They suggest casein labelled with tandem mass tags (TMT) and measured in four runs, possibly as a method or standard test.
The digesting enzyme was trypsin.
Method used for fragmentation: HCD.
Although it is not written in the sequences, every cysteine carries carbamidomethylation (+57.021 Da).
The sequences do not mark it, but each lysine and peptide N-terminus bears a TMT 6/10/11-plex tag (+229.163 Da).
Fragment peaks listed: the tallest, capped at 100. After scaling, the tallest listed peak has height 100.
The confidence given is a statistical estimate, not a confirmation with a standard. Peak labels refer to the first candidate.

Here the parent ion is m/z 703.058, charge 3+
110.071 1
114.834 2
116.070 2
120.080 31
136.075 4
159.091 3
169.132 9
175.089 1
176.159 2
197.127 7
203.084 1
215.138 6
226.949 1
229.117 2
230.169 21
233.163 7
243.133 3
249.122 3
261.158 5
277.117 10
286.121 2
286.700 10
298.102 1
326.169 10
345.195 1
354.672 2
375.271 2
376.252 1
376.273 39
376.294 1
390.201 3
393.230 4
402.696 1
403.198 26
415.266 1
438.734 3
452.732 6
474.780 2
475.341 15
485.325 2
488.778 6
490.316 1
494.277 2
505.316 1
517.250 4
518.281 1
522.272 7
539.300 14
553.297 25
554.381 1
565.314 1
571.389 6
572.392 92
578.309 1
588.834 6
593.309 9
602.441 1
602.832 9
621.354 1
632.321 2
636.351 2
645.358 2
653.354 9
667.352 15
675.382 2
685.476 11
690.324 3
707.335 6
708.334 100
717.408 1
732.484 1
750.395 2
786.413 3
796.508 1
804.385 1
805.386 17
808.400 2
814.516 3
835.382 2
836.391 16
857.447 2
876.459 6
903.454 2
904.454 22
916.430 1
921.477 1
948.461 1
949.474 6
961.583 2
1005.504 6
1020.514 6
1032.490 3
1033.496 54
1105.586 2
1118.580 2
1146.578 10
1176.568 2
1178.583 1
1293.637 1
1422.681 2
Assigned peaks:
y1 +K 376.273
y2 +V 475.341
y3 +P 572.392
y3(2+) 286.700
y4 +I 685.476
y5 +E 814.516
y6 +F 961.583
b1 +Y 393.230
b2 +E 522.272
b3 +A 593.309
b4 +D 708.334
b5 +P 805.386
b6 +V 904.454
b7 +E 1033.496
b8 +L 1146.578
b9 +F 1293.637
b10 +E 1422.681
y3-H2O 554.381
y5-H2O 796.508
b4-H2O 690.324
a2 494.277
a3 565.314
a6 876.459
a7 1005.504
a8 1118.580
int PV-CO 169.132
int PV 197.127
int EL-CO 215.138
int VE 229.117
int LF-CO 233.163
int EL 243.133
int FE-CO 249.122
int LF 261.158
int FE 277.117
int PVE 326.169
int ELF 390.201
imm(F) 120.080
imm(Y) 136.075
whole tag 230.169
Peptide candidates:
#1 YEADPVELFEIPVK (0.99)
Elemental formula: C94[13C]8H157N17[15N]2O28; Calculated mass: 2106.1655 Da; Matched intensity: 69%; Bonds covered: 13 of 13; Neutral mass: 2106.152 Da; Residues the ladder does not order: none